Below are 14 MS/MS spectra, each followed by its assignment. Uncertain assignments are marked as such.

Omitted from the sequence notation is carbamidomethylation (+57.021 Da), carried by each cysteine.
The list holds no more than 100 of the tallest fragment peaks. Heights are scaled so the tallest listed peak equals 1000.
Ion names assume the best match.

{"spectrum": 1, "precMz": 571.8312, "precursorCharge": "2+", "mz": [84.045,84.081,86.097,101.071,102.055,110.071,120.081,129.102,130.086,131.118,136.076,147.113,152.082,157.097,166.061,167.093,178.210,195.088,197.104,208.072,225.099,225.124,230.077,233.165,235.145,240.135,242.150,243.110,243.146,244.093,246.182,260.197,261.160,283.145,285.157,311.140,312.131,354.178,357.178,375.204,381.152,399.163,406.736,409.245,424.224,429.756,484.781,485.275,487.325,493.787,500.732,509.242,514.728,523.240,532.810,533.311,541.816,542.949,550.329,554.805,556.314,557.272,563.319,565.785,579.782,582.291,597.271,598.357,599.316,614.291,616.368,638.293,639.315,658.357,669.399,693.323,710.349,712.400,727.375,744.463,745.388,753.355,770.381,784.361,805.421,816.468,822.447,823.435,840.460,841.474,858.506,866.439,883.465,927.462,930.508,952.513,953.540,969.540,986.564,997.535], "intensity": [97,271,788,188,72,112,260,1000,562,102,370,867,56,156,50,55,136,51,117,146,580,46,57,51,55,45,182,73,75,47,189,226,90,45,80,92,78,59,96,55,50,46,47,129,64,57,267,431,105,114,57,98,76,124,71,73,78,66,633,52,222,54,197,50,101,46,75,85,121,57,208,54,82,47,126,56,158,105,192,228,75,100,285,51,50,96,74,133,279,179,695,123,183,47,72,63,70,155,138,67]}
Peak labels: 147.113 [y1 +K]; 260.197 [y2 +I]; 487.325 [y4 +NL]; 616.368 [y5 +E]; 744.463 [y6 +K]; 858.506 [y7 +N]; 429.756 [y7++]; 986.564 [y8 +Q]; 493.787 [y8++]; 129.102 [y1-H2O]; 130.086 [y1-NH3]; 598.357 [y5-H2O]; 841.474 [y7-NH3]; 969.540 [y8-NH3]; 484.781 [y8-H2O++]; 485.275 [y8-NH3++]; 357.178 [internal-ENL]; 84.045 [E-H2O immonium]; 84.081 [K-NH3 immonium]; 86.097 [L/I immonium]; 101.071 [Q immonium]; 102.055 [E immonium]
Sequence: (ac)-LQNKENLIK with an M+1 precursor (good)

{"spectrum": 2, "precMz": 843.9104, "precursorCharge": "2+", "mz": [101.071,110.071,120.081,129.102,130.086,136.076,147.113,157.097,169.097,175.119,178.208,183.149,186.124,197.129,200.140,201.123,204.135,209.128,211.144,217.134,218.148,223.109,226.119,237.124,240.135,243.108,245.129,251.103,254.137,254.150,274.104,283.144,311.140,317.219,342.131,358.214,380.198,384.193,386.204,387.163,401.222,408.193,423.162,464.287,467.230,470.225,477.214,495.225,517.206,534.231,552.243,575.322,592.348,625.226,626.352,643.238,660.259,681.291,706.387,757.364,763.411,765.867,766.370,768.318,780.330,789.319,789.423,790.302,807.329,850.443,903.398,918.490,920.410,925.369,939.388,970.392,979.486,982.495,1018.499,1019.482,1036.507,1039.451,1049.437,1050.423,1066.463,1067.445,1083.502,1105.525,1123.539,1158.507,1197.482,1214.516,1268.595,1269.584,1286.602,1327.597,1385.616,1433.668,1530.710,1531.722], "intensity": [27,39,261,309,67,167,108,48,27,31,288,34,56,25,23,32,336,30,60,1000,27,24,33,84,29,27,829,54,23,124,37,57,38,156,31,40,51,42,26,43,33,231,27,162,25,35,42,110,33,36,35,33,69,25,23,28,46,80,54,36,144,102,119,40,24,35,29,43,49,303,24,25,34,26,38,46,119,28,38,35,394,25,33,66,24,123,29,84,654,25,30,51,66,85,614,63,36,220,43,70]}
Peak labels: 147.113 [y1 +K]; 204.135 [y2 +G]; 317.219 [y3 +L]; 464.287 [y4 +F]; 592.348 [y5 +Q]; 706.387 [y6 +N]; 763.411 [y7 +G]; 850.443 [y8 +S]; 979.486 [y9 +E]; 1036.507 [y10 +G]; 1123.539 [y11 +S]; 1286.602 [y12 +Y]; 1433.668 [y13 +F]; 765.867 [y14++ +P]; 129.102 [y1-H2O]; 130.086 [y1-NH3]; 186.124 [y2-H2O]; 575.322 [y5-NH3]; 1018.499 [y10-H2O]; 1019.482 [y10-NH3]; 1105.525 [y11-H2O]; 1268.595 [y12-H2O]; 1269.584 [y12-NH3]; 217.134 [internal-PF-CO]; 223.109 [internal-YS-CO]; 243.108 [internal-NQ]; 245.129 [internal-PF]; 251.103 [internal-YS]; 274.104 [internal-SGE]; 283.144 [internal-FY-CO]; 311.140 [internal-FY]; 387.163 [internal-SGNQ]; 408.193 [internal-PFY]; 495.225 [internal-PFYS]; 552.243 [internal-PFYSG]; 681.291 [internal-PFYSGE]; 101.071 [Q immonium]; 120.081 [F immonium]; 136.076 [Y immonium]; 766.370 [y14++ M+1]
Sequence: (ac)-IPFYSGESGNQFLGK with an M+1 precursor (firm)

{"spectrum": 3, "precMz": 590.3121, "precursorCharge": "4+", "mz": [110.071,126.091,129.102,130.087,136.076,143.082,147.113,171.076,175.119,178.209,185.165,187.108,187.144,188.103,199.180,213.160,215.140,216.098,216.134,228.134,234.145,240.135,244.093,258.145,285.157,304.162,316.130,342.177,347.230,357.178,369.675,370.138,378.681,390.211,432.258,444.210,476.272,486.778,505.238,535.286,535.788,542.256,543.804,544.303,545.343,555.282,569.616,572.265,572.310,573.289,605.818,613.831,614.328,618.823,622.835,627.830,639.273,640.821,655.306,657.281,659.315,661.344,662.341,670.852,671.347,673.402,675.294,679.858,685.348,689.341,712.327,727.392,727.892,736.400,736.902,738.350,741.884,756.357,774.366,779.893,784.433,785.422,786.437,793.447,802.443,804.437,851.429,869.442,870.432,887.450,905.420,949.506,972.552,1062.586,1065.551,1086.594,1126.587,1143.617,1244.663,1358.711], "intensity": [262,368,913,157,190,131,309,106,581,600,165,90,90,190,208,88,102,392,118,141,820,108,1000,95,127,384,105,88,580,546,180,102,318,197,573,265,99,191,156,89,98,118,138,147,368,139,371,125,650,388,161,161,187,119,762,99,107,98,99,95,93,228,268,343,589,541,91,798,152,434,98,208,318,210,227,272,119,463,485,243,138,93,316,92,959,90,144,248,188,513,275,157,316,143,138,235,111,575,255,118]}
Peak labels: none
Sequence: not identified

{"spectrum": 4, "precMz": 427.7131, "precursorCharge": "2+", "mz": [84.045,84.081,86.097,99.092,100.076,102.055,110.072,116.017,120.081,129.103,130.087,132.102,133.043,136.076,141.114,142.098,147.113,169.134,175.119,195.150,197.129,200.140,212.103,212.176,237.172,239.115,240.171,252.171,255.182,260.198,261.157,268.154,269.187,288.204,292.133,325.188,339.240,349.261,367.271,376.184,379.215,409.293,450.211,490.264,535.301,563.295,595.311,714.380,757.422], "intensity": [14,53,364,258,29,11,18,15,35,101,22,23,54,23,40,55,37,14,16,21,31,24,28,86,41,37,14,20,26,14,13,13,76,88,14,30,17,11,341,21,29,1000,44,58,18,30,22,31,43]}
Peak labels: 132.102 [y1 +I]; 292.133 [y2 +C]; 239.115 [b2 +TH]; 450.211 [b4 +PN]; 563.295 [b5 +I]; 535.301 [a5]; 86.097 [L/I immonium]; 110.072 [H immonium]; 133.043 [C(cam) immonium]
Sequence: THPNICI (firm)

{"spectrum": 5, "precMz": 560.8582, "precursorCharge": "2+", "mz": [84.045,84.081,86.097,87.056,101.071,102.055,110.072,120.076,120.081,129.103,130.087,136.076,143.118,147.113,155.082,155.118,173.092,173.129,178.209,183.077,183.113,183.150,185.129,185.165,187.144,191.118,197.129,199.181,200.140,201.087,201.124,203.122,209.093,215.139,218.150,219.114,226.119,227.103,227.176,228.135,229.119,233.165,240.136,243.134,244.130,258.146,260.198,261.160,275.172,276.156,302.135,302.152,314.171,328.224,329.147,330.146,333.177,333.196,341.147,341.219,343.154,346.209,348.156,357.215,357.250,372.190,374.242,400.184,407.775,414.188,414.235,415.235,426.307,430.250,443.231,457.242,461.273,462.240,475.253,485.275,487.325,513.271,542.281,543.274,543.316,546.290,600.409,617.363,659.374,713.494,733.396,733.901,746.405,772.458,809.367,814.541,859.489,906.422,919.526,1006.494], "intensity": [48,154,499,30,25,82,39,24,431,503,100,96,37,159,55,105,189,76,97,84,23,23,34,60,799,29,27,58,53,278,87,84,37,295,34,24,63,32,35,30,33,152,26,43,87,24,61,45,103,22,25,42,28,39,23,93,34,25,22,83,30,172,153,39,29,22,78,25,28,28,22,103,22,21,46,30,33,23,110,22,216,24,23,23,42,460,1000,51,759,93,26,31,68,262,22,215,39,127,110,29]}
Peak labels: none
Sequence: no reliable match

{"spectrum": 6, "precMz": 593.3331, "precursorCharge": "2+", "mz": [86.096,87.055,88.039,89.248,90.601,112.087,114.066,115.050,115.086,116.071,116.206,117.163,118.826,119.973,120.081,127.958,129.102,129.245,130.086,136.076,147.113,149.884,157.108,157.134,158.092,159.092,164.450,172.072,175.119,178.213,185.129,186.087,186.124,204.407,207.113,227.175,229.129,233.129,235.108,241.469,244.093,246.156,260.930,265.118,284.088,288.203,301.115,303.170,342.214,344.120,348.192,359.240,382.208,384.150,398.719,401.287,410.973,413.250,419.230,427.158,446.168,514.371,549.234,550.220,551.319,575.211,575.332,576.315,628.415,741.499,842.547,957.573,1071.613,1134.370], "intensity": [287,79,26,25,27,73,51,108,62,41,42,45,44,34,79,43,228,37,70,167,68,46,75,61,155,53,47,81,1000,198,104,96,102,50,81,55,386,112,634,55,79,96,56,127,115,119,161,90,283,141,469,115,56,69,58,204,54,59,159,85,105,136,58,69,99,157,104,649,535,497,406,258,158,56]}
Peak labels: 175.119 [y1 +R]; 288.203 [y2 +L]; 401.287 [y3 +I]; 514.371 [y4 +I]; 628.415 [y5 +N]; 741.499 [y6 +L]; 842.547 [y7 +T]; 957.573 [y8 +D]; 157.108 [y1-H2O]; 158.092 [y1-NH3]; 86.096 [L/I immonium]; 87.055 [N immonium]; 88.039 [D immonium]; 112.087 [R-NH3 immonium]
Sequence: (ac)-AN(deam)DTLNIILR (fair); else (ac)-ANDTLNIILR with an M+1 precursor (speculative)
Either deamidation, or the instrument picked a heavier isotope.

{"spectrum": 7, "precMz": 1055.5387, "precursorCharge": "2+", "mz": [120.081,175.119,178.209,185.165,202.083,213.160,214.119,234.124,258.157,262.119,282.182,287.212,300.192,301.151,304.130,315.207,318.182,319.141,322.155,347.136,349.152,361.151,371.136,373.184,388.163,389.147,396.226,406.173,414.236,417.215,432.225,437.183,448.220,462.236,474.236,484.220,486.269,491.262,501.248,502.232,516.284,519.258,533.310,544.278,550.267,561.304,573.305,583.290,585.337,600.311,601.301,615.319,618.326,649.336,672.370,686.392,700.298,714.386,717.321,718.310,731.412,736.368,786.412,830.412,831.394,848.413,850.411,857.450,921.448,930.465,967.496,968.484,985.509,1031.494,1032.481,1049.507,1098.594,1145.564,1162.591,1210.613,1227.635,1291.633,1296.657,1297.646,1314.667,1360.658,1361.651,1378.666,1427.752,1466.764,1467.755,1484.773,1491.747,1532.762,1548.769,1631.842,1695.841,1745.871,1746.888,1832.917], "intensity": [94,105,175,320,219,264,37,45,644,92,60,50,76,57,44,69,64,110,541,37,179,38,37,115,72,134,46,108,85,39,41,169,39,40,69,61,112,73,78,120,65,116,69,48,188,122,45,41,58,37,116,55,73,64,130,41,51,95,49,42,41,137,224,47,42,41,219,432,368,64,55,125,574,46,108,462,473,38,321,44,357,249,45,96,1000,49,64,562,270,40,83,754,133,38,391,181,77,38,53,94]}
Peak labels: 175.119 [y1 +R]; 322.155 [y2 +M(ox)]; 437.183 [y3 +D]; 550.267 [y4 +L]; 649.336 [y5 +V]; 736.368 [y6 +S]; 850.411 [y7 +N]; 921.448 [y8 +A]; 1049.507 [y9 +Q]; 1162.591 [y10 +I]; 1291.633 [y11 +E]; 1378.666 [y12 +S]; 1491.747 [y13 +L]; 1548.769 [y14 +G]; 1695.841 [y15 +F]; 213.160 [b2 +LV]; 300.192 [b3 +S]; 414.236 [b4 +N]; 561.304 [b5 +F]; 618.326 [b6 +G]; 731.412 [b7 +L]; 258.157 [y2-CH4SO]; 373.184 [y3-CH4SO]; 486.269 [y4-CH4SO]; 585.337 [y5-CH4SO]; 672.370 [y6-CH4SO]; 786.412 [y7-CH4SO]; 857.450 [y8-CH4SO]; 985.509 [y9-CH4SO]; 1031.494 [y9-H2O]; 1032.481 [y9-NH3]; 1098.594 [y10-CH4SO]; 1145.564 [y10-NH3]; 1227.635 [y11-CH4SO]; 1314.667 [y12-CH4SO]; 1360.658 [y12-H2O]; 1361.651 [y12-NH3]; 1427.752 [y13-CH4SO]; 1484.773 [y14-CH4SO]; 1631.842 [y15-CH4SO]; 1745.871 [y16-CH4SO]; 1832.917 [y17-CH4SO]; 282.182 [b3-H2O]; 396.226 [b4-H2O]; 544.278 [b5-NH3]; 600.311 [b6-H2O]; 601.301 [b6-NH3]; 714.386 [b7-NH3]; 930.465 [b9-NH3]; 185.165 [a2]; 533.310 [a5]; 202.083 [internal-SN]; 234.124 [internal-NF-CO]; 262.119 [internal-NF]; 301.151 [internal-VSN]; 318.182 [internal-FGL]; 319.141 [internal-NFG]; 349.152 [internal-SNF]; 406.173 [internal-SNFG]; 432.225 [internal-NFGL]; 448.220 [internal-VSNF]; 120.081 [F immonium]; 1746.888 [y16-CH4SO M+1]
Sequence: LVSNFGLSEIQANSVLDM(ox)R with an M+1 precursor (firm)

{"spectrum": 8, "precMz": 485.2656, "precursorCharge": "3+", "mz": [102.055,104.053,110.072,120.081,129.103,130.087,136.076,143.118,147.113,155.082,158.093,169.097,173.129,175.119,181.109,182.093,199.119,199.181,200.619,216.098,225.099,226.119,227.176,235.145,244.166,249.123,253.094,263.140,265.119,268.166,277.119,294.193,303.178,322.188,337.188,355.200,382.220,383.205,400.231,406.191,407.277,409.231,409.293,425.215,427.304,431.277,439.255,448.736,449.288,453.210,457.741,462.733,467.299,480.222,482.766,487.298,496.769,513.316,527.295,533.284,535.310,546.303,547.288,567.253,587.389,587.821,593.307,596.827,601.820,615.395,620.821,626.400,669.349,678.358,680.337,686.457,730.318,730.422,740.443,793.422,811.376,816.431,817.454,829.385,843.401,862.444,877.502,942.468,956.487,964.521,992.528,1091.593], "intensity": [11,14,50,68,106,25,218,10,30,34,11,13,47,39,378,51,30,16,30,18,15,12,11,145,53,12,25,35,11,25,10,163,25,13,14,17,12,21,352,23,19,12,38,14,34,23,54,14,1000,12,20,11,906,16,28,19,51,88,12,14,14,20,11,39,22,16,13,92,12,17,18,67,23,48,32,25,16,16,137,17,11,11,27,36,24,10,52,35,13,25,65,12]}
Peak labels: 147.113 [y1 +K]; 567.253 [b4]; 680.337 [b5 +I]; 964.521 [b7 +KR]; 482.766 [b7++]; 547.288 [b8++ +E]; 596.827 [b9++ +V]; 129.103 [y1-H2O]; 130.087 [y1-NH3]; 587.821 [b9-H2O++]; 102.055 [E immonium]; 120.081 [F immonium]; 136.076 [Y immonium]
Sequence: (ac)-YN(deam)VFIKREVNK with an M+1 precursor (good)

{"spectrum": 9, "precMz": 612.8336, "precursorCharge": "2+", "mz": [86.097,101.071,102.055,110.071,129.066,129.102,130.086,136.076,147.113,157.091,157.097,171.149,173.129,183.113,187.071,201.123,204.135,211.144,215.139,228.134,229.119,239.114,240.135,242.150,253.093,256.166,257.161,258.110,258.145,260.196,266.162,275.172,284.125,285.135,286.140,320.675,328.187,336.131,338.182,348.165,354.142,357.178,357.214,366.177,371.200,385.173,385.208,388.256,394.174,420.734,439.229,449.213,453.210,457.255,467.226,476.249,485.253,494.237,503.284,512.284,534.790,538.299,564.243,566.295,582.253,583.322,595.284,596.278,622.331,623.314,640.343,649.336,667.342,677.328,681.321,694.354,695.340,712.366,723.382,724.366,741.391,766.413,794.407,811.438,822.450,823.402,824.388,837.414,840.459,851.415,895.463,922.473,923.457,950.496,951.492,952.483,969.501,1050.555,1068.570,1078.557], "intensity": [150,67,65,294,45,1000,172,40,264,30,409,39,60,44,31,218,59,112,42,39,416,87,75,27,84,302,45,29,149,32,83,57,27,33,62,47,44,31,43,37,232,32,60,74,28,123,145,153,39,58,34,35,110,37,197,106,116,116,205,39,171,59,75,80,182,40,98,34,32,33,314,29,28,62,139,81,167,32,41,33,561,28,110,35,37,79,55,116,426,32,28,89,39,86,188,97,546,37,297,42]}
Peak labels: 147.113 [y1 +K]; 204.135 [y2 +G]; 201.123 [b2 +TV]; 338.182 [b3 +H]; 453.210 [b4 +N(deam)]; 566.295 [b5 +I]; 695.340 [b6 +E]; 922.473 [b8 +LN]; 1078.557 [b10 +VG]; 129.102 [y1-H2O]; 130.086 [y1-NH3]; 183.113 [b2-H2O]; 677.328 [b6-H2O]; 173.129 [a2]; 538.299 [a5]; 667.342 [a6]; 1050.555 [a10]; 86.097 [L/I immonium]; 102.055 [E immonium]; 110.071 [H immonium]
Sequence: TVHN(deam)IELNVGK (firm)

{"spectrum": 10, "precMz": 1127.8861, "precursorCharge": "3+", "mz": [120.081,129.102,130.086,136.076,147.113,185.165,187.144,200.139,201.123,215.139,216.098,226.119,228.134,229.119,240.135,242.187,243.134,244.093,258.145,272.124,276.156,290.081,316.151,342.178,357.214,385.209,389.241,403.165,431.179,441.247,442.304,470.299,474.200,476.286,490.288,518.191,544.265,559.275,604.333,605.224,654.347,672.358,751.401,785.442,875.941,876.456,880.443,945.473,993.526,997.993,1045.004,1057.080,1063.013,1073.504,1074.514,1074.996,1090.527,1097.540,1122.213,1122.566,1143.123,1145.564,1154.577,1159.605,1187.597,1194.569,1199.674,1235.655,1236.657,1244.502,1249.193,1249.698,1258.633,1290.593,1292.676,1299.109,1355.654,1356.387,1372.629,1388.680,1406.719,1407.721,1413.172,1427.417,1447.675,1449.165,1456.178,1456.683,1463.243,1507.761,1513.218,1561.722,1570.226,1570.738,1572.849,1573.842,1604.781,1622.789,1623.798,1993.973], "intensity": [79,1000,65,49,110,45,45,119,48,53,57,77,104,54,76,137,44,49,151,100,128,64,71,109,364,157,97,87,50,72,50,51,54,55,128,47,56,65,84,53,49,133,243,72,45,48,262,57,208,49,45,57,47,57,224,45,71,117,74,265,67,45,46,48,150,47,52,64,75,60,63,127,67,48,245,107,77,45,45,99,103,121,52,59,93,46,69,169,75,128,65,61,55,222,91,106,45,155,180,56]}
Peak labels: 147.113 [y1 +K]; 276.156 [y2 +E]; 389.241 [y3 +L]; 490.288 [y4 +T]; 604.333 [y5 +N]; 751.401 [y6 +F]; 880.443 [y7 +E]; 993.526 [y8 +I]; 1122.566 [y9 +E]; 1235.655 [y10 +L]; 1292.676 [y11 +G]; 1406.719 [y12 +N]; 1507.761 [y13 +T]; 1622.789 [y14 +D]; 875.941 [y15++ +K]; 1993.973 [y17 +NE]; 1097.540 [y19++ +AE]; 1456.178 [y25++]; 1570.226 [y27++ +DL]; 242.187 [b2 +IK]; 357.214 [b3 +D]; 470.299 [b4 +L]; 672.358 [b6 +SD]; 785.442 [b7 +L]; 945.473 [b8 +C]; 1074.514 [b9 +E]; 1187.597 [b10 +I]; 1258.633 [b11 +A]; 1073.504 [b19++]; 1194.569 [b21++ +LE]; 129.102 [y1-H2O]; 130.086 [y1-NH3]; 258.145 [y2-H2O]; 1604.781 [y14-H2O]; 1145.564 [y20-NH3++]; 1447.675 [y25-NH3++]; 1561.722 [y27-NH3++]; 654.347 [b6-H2O]; 442.304 [a4]; 1159.605 [a10]; 187.144 [internal-TL-CO]; 201.123 [internal-LS]; 215.139 [internal-TL]; 216.098 [internal-TN]; 229.119 [internal-DL]; 243.134 [internal-EI]; 244.093 [internal-EN]; 290.081 [internal-CE]; 316.151 [internal-DLS]; 403.165 [internal-LCE]; 431.179 [internal-DLSD]; 474.200 [internal-CEIA]; 518.191 [internal-DLCE]; 120.081 [F immonium]; 876.456 [y15++ M+1]; 1236.657 [y10 M+1]; 1407.721 [y12 M+1]; 1456.683 [y25++ M+1]; 1570.738 [y27++ M+1]; 1623.798 [y14 M+1]
Sequence: IKDLSDLCEIAENEKDTNGLEIEFNTLEK with an M+1 precursor (fair); else IKDLSDLCEIAEN(deam)EKDTNGLEIEFNTLEK (speculative)

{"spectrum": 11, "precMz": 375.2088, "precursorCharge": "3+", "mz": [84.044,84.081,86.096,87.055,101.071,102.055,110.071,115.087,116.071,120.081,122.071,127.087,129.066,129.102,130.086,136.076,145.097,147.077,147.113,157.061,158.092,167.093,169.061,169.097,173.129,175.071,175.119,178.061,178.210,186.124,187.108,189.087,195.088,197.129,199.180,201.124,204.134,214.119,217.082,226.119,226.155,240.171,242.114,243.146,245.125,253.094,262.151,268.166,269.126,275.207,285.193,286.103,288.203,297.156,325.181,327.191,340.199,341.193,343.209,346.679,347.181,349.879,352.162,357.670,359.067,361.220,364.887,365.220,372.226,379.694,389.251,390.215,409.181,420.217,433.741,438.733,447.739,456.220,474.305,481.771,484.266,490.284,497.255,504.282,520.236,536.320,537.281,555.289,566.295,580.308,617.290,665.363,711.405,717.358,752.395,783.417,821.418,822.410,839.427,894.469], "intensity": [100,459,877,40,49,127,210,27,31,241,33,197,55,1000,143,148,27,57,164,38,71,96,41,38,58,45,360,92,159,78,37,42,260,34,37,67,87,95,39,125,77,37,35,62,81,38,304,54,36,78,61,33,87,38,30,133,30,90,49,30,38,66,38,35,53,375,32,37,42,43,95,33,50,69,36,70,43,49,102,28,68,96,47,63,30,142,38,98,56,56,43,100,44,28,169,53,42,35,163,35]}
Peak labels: 147.113 [y1 +K]; 275.207 [y2 +K]; 389.251 [y3 +N]; 536.320 [y4 +F]; 665.363 [y5 +E]; 752.395 [y6 +S]; 839.427 [y7 +S]; 420.217 [y7++]; 484.266 [y8++ +K]; 129.102 [y1-H2O]; 130.086 [y1-NH3]; 372.226 [y3-NH3]; 821.418 [y7-H2O]; 390.215 [internal-FNK]; 84.044 [E-H2O immonium]; 84.081 [K-NH3 immonium]; 86.096 [L/I immonium]; 87.055 [N immonium]; 102.055 [E immonium]; 120.081 [F immonium]; 822.410 [y7-H2O M+1]
Sequence: (ac)-IKSSEFNKK with an M+1 precursor (good)

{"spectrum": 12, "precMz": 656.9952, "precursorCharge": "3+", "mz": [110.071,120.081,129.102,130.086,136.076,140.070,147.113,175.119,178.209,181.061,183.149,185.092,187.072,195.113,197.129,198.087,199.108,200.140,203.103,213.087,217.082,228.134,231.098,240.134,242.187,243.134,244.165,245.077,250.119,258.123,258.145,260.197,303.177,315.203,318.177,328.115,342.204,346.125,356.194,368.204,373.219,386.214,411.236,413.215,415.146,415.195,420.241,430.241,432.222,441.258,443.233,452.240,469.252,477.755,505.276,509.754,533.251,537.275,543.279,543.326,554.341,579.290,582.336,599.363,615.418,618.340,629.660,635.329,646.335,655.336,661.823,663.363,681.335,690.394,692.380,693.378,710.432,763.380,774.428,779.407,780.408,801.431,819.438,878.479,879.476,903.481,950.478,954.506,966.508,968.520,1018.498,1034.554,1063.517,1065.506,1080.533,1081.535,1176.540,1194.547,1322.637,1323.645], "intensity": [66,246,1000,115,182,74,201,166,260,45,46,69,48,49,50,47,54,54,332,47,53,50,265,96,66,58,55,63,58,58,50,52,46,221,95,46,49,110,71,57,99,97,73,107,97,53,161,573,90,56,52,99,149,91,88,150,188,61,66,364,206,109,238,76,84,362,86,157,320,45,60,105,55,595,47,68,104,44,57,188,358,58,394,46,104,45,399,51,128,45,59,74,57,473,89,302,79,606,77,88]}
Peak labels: 175.119 [y1 +R]; 373.219 [y3 +PT]; 430.241 [y4 +G]; 543.326 [y5 +L]; 690.394 [y6 +F]; 819.438 [y7 +E]; 950.478 [y8 +M]; 1065.506 [y9 +D]; 1194.547 [y10 +E]; 1322.637 [y11 +K]; 661.823 [y11++]; 386.214 [b4]; 533.251 [b5 +M(ox)]; 646.335 [b6 +L]; 774.428 [b7 +K]; 903.481 [b8 +E]; 452.240 [b8++]; 1018.498 [b9 +D]; 509.754 [b9++]; 356.194 [y3-NH3]; 413.215 [y4-NH3]; 801.431 [y7-H2O]; 1176.540 [y10-H2O]; 368.204 [b4-H2O]; 469.252 [b5-CH4SO]; 258.123 [b5-H2O++]; 582.336 [b6-CH4SO]; 710.432 [b7-CH4SO]; 443.233 [b8-H2O++]; 954.506 [b9-CH4SO]; 618.340 [a6]; 635.329 [precursor-CH4SO+++]; 199.108 [internal-PT]; 217.082 [internal-ED-CO]; 240.134 [internal-KE-H2O]; 242.187 [internal-LK]; 245.077 [internal-ED]; 258.145 [internal-KE]; 318.177 [internal-FLG]; 120.081 [F immonium]; 1323.645 [y11 M+1]
Sequence: RAASM(ox)LKEDMEFLGPTR with an M+1 precursor (firm)

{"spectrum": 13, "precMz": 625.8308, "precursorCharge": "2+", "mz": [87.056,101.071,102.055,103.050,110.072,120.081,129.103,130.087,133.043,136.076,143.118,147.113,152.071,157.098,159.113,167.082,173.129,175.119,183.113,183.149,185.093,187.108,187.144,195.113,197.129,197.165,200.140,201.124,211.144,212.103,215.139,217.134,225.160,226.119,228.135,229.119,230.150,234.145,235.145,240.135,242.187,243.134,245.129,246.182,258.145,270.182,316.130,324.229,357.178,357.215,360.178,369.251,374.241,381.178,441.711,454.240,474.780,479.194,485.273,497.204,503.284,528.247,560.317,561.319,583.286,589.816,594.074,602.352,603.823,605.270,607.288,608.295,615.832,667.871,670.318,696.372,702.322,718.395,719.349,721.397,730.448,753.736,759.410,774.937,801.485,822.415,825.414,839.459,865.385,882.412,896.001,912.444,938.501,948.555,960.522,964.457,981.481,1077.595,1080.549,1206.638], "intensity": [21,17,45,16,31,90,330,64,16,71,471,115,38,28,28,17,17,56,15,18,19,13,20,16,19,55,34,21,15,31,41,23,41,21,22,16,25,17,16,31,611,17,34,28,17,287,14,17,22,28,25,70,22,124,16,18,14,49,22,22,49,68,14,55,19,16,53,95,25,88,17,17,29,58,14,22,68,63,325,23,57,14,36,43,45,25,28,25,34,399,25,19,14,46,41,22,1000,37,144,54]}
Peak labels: none
Sequence: none found

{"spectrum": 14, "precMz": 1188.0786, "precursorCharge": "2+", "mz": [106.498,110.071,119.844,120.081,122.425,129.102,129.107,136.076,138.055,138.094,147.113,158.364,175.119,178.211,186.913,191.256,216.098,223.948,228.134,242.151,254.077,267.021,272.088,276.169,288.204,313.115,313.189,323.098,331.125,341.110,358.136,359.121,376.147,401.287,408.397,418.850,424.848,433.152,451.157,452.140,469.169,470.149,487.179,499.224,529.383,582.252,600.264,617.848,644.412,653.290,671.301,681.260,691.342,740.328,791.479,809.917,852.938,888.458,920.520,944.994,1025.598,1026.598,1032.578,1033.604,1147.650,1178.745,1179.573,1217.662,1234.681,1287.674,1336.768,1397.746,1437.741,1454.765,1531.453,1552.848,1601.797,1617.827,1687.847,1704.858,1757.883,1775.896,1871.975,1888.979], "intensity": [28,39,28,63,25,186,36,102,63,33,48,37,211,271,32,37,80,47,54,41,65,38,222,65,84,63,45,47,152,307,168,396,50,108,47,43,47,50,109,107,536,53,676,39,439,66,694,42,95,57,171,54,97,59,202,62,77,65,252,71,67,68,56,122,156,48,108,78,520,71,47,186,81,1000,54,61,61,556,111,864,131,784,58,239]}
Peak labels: none
Sequence: none found

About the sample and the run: Organism: Borreliella burgdorferi.